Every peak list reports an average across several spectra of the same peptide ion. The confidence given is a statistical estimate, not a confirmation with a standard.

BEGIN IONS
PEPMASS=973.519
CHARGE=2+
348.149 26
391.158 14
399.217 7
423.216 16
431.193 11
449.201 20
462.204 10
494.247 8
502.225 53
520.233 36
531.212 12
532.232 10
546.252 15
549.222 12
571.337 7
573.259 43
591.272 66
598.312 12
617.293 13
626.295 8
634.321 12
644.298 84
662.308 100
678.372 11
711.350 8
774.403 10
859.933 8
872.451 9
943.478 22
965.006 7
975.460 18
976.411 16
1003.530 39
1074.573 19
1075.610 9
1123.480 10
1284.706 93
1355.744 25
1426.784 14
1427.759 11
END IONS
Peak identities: 423.216: y3, 494.247: y4, 678.372: y6, 1003.530: y9, 1074.573: y10, 1284.706: y12, 1355.744: y13, 1426.784: y14, 348.149: b3, 449.201: b4, 520.233: b5, 591.272: b6, 662.308: b7, 872.451: b9, 943.478: b10, 431.193: b4-H2O, 502.225: b5-H2O, 573.259: b6-H2O, 598.312: b7-CH4SO, 644.298: b7-H2O, 634.321: a7, 965.006: p-NH3²⁺, 391.158: internal M[+15.9949]TAA
Assignment: SIM[+15.9949]TAAAPLAPDLLAAFEK - 99%
PTMs: oxidation on M3 | Molecular formula: C88H144N20O27S | Theoretical neutral mass: 1945.0231 Da | Cleavages seen: 10 of 18

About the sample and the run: Sample from Zea mays. Fragmentation technique: CID.